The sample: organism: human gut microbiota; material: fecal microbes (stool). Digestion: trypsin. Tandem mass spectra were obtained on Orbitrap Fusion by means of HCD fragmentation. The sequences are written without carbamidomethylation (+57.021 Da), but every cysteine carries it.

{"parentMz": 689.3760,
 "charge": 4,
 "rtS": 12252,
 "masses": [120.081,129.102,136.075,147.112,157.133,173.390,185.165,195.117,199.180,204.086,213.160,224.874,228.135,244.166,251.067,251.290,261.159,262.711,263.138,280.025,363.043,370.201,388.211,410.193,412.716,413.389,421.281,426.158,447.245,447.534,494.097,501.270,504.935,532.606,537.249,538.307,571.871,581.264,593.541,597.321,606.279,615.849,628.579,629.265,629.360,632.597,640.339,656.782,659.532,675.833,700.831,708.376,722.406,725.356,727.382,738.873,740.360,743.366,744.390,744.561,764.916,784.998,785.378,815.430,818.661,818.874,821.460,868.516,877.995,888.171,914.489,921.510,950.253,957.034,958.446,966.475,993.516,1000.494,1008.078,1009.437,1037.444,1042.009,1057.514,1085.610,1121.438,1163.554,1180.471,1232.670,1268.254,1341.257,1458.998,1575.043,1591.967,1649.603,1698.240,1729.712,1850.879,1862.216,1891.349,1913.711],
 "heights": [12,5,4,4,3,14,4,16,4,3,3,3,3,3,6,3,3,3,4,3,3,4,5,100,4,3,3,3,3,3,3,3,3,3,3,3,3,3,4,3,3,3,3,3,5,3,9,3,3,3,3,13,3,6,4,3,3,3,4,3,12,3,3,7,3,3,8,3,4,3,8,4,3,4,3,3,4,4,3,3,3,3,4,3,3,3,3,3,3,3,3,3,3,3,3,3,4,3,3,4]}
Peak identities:
| m/z | ion |
|---|---|
| 147.112 | y1 |
| 501.270 | y4 |
| 629.360 | y5 |
| 744.390 | y6 |
| 815.430 | y7 |
| 914.489 | y8 |
| 708.376 | y13++ |
| 764.916 | y14++ |
| 821.460 | y15++ |
| 877.995 | y16++ |
| 921.510 | y17++ |
| 957.034 | y18++ |
| 1085.610 | y21++ |
| 743.366 | b8 |
| 1000.494 | b11 |
| 129.102 | y1-H2O |
| 725.356 | b8-H2O |
| 244.166 | a3 |
Candidate: SALQNAASVASLILTTEAVVADKPEQK - very high
Modified residues: none; Molecular formula: C119H204N32O42; Error: -2.2 ppm; Bonds covered: 14 of 26; Measured neutral mass: 2753.475 Da